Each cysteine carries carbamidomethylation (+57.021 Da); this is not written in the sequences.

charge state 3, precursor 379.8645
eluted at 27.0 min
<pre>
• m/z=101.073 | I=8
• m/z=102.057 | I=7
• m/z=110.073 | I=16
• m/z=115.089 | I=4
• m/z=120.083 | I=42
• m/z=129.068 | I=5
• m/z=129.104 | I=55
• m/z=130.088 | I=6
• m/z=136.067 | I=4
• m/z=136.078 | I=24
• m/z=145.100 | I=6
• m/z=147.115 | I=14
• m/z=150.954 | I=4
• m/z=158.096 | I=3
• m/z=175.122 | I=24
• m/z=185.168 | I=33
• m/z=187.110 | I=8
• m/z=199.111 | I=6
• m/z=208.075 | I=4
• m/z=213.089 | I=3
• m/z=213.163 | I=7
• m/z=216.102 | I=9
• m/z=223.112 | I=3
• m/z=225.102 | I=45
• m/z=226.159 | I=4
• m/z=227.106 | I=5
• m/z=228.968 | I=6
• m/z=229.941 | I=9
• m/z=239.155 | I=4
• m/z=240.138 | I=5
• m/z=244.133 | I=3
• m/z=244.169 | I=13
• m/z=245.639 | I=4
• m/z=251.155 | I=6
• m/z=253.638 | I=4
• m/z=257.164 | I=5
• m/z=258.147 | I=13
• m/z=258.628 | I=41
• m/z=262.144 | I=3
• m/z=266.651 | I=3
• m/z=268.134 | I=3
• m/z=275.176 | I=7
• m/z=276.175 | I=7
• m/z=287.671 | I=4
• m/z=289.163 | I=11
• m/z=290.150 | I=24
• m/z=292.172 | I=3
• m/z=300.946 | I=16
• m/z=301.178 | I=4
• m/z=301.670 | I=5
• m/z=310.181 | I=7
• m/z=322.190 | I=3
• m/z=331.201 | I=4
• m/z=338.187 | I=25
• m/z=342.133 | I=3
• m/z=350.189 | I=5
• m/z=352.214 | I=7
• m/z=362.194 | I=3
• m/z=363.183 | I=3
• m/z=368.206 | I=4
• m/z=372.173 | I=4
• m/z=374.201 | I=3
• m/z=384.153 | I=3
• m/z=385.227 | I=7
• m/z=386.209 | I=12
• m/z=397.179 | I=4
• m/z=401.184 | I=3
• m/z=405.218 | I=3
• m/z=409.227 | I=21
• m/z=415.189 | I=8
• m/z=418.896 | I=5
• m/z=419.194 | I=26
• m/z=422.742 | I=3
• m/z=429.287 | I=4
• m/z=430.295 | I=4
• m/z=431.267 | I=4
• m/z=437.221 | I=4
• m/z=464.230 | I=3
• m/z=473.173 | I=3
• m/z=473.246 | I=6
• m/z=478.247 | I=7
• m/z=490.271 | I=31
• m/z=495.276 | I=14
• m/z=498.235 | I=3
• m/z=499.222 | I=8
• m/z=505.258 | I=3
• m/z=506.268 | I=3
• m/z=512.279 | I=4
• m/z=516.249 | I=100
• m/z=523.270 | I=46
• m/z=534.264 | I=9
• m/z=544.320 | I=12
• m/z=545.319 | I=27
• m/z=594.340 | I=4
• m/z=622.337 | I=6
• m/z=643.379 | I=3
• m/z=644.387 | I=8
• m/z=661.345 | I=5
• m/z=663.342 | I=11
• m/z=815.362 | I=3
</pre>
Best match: SHLANVPEDR
Posterior probability: 0.99
Mods: none
Elemental formula: C47H76N16O17
Monoisotopic mass: 1136.5574 Da
Share of listed intensity explained: 40%
Cleavages seen: 8 of 9
Organism: Brochothrix thermosphacta
Measured neutral mass: 1136.572 Da
Peaks accounted for:
102.057	imm E
110.073	imm H
158.096	y1-NH3
175.122	y1
225.102	b2
258.628	y4²⁺
290.150	y2
322.190	internal-HLA
338.187	b3
342.133	internal-PED
401.184	y3-H2O
409.227	b4
419.194	y3
495.276	a5
498.235	y4-H2O
499.222	y4-NH3
505.258	b5-H2O
516.249	y4
523.270	b5
622.337	b6

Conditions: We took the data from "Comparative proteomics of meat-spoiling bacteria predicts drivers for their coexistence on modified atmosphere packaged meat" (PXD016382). Sample details: material: bacterial cells; medium: meat simulation medium; time: exponential growth phase. Proteins were cut into peptides with trypsin. Mass spectrometer Q Exactive HF-X, fragmentation HCD.